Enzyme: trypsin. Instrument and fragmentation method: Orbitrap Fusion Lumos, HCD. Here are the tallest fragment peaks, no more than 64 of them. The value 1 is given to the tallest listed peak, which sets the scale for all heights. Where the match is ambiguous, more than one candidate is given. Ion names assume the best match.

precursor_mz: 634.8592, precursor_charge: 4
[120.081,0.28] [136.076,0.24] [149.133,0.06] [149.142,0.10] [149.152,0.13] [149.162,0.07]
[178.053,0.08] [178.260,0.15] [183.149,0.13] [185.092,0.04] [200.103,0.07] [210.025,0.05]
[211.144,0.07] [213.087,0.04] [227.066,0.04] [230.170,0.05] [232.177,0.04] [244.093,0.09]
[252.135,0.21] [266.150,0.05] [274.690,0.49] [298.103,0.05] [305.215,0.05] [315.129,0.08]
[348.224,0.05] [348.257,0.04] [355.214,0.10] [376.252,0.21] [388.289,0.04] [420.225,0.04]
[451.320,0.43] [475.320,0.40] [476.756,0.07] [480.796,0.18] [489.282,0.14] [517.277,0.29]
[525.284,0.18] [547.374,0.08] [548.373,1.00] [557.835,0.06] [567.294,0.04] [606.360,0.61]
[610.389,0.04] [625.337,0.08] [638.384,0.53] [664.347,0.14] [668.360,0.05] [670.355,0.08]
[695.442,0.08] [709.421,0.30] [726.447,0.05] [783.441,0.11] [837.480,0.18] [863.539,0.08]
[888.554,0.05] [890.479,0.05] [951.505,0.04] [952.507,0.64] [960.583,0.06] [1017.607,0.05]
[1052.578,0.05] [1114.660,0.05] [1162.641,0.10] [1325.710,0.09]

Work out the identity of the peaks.
451.320: y1 +K(tmtpro)
548.373: y2 +P
274.690: y2 2+
695.442: y3 +F
348.224: y3 2+
863.539: y5 +PA
960.583: y6 +P
480.796: y6 2+
1017.607: y7 +G
1114.660: y8 +P
557.835: y8 2+
606.360: y9 2+ +P
376.252: b1 +(tmtpro)-A
475.320: b2 +V
638.384: b3 +Y
709.421: b4 +A
837.480: b5 +Q
952.507: b6 +D
1162.641: b8 +PL
1325.710: b9 +Y
348.257: a1
610.389: a3
183.149: internal-PL-CO
185.092: internal-DP-CO
200.103: internal-AQ
211.144: internal-PL
213.087: internal-DP
244.093: internal-QD
252.135: internal-PPG
266.150: internal-PPA
315.129: internal-AQD
420.225: internal-PGPPA
517.277: internal-PPGPPA
567.294: internal-PGPPAF
625.337: internal-PLYPPG
120.081: imm. F
136.076: imm. Y
305.215: tag ion

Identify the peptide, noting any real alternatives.
(tmtpro)-AVYAQDPLYPPGPPAFPK(tmtpro)
Confidence in the match: 0.99

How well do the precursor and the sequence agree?
The error is +2.1 ppm, given a calculated m/z of 634.8578.

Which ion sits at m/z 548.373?
The peak at m/z 548.373 is y2: the last 2 residues (PK), charge 1+.

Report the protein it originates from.
Titin (Ttn, A2ASS6), residues 21368 to 21385.

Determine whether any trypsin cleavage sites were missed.
No missed sites.